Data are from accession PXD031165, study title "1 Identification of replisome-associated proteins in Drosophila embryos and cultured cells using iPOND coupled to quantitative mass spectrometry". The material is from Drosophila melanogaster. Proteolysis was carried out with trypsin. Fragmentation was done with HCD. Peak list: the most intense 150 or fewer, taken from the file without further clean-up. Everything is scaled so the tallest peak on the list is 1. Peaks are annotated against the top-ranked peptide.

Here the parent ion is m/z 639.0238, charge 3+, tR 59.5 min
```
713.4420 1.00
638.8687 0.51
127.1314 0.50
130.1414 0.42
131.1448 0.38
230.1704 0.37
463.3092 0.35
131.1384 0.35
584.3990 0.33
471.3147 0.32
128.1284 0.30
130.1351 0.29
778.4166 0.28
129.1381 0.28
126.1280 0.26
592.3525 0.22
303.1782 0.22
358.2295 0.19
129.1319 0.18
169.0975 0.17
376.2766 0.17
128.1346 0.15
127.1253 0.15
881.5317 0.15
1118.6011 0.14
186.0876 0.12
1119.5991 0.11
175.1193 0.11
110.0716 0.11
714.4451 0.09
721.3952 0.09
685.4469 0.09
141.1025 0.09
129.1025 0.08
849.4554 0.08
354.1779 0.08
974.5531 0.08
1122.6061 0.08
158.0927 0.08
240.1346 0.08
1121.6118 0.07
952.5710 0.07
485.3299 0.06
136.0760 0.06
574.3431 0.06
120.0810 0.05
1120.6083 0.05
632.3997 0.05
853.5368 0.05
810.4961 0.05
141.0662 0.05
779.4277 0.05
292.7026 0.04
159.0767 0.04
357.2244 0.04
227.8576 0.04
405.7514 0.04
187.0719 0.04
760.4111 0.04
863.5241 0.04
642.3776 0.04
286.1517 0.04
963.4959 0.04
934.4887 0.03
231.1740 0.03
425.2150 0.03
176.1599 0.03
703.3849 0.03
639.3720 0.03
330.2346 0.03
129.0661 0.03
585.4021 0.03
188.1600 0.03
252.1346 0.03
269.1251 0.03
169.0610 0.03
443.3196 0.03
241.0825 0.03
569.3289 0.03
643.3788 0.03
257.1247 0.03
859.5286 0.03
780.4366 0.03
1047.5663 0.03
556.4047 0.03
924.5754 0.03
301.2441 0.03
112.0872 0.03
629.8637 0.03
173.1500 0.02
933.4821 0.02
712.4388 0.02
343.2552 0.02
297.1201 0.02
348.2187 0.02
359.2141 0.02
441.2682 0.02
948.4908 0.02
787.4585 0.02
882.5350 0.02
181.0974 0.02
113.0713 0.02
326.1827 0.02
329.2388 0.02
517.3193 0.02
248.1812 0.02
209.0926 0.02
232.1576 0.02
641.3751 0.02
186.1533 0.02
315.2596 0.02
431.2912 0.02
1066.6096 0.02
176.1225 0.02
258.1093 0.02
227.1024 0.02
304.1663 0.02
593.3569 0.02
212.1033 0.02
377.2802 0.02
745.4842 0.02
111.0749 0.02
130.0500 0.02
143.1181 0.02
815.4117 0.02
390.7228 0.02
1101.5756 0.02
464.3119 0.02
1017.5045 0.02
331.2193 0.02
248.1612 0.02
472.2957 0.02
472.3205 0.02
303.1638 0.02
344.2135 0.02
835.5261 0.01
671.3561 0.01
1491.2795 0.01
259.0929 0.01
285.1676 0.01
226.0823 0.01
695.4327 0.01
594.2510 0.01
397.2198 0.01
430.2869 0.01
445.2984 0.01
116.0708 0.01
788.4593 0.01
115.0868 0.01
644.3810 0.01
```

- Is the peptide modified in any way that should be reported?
  Yes, it carries a TMT 6/10/11-plex tag on the N-terminus and a TMT 6/10/11-plex tag on K14.

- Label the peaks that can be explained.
  126.13,reporter ion
127.13,reporter ion
127.13,reporter ion
128.13,reporter ion
128.13,reporter ion
129.07,AG internal
129.13,reporter ion
129.14,reporter ion
130.14,reporter ion
130.14,reporter ion
131.14,reporter ion
131.14,reporter ion
141.10,PA-CO internal
158.09,AN-CO internal
159.08,GE-CO internal
169.06,GE-H2O internal
169.10,PA internal
186.09,AN internal
187.07,GE internal
209.09,EP-H2O internal
227.10,EP internal
230.17,tag ion
231.17,tag ion 13C
232.16,y2++
240.13,PAA internal
241.08,EE-H2O internal
257.12,AAN internal
258.11,AGE internal
259.09,EE internal
330.23,a1
354.18,PAAN internal
358.23,b1
376.28,y1
377.28,y1 13C
425.22,PAANA internal
443.32,a2
445.30,y2-H2O
463.31,y2
464.31,y2 13C
471.31,b2
472.32,b2 13C
556.40,a3
574.34,y3-H2O
584.40,b3
585.40,b3 13C
592.35,y3
593.36,y3 13C
685.45,a4
695.43,b4-H2O
703.38,y4-H2O
713.44,b4
714.45,b4 13C
721.40,y4
760.41,y5-H2O
778.42,y5
810.50,b5
849.46,y6
853.54,a6
863.52,b6-H2O
881.53,b6
882.54,b6 13C
924.58,a7
952.57,b7
963.50,y7
1017.50,y8-NH3
1066.61,b8

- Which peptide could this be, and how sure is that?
  (tmt)-QLLEPAANAGEESK(tmt) 99%

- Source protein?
  LD45607p (CG31879, Q7KTG0), residues 550 to 563.

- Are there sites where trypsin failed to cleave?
  No, none.

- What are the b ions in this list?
  b1, b2, b3, b4, b5, b6, b7 and b8.

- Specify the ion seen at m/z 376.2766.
  Peak at m/z 376.2766, assigned y1: the last residue (K), charge 1+.